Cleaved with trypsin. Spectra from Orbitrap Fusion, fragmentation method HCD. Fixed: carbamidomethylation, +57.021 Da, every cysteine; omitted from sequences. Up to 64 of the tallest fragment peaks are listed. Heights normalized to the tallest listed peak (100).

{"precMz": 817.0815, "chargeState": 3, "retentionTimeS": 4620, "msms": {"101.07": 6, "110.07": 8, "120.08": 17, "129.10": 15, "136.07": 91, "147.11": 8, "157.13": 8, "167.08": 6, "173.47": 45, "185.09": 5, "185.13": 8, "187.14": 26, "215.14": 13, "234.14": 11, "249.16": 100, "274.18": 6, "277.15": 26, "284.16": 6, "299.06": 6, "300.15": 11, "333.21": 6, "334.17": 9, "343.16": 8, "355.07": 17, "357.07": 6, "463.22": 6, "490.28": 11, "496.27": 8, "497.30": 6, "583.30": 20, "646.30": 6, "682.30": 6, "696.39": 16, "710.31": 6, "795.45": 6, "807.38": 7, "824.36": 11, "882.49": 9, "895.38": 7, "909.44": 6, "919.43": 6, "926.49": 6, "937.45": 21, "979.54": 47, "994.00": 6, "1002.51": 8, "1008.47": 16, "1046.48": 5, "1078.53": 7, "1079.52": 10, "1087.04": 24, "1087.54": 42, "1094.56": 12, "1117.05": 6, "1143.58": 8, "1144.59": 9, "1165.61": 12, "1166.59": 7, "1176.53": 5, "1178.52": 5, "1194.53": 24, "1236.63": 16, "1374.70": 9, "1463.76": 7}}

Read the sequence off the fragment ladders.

Precursor at m/z 817.0815 and 3+, hence neutral mass 2448.223 Da.

Reading from the C-terminal end, the y series starts at water plus a proton (19.018):
y1 147.11: +128.09 = K
y2 234.14: +87.03 = S
y3 333.21: +99.07 = V
y4 496.27: +163.06 = Y
y5 583.30: +87.03 = S
y6 696.39: +113.09 = L/I
y7 795.45: +99.06 = V
y8 882.49: +87.04 = S
y9 979.54: +97.05 = P
y10 1094.56: +115.02 = D
y11 1165.61: +71.05 = A
y12 1236.63: +71.02 = A
y14 1463.76: +227.13 = tentatively A + R, or L/I + N, or Q + V, order unknown
Remainder from the last y ion to MH+: 985.47 = a gap (residues unknown)

b series read N-terminus first; origin at a proton (1.007):
b2 277.15: +276.14 = tentatively L/I + Y, order unknown
b3 334.17: +57.02 = G
b4 463.22: +129.05 = E

Between the cleavages of b 463.22 and y 1463.76, by the precursor mass: 523.26 = a gap (residues unknown)

Combined: <gap 276.14>GE<gap 523.26><gap 227.13>AADPSVLSYVSK. These steps give only the mass of each gap. Read L as L or I.

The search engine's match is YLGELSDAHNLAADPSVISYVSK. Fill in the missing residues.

The gap of 276.14 is YL, calculated 276.147.
The gap of 523.26 is LSDAH, calculated 523.239.
The gap of 227.13 is NL, calculated 227.127.
The peptide's calculated mass is 2448.217 Da.

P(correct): 99%
What each peak is: immonium H 110.07; y1-18 129.10; immonium Y 136.07; y1 147.11; internal LA-28 157.13; internal PS-18 167.08; internal PS 185.09; internal LA 185.13; y2 234.14; a2 249.16; b2 277.15; internal PSV 284.16; internal LGE 300.15; y3 333.21; b3 334.17; b4 463.22; y9^2+ 490.28; y4 496.27; y5 583.30; y6 696.39; y7 795.45; y8 882.49; y9 979.54; y19^2+ 994.00; y21-17^2+ 1078.53; y21^2+ 1087.04; y21^2+ M+1 1087.54; y10 1094.56; y22^2+ 1143.58; y11 1165.61; y12 1236.63; y14 1463.76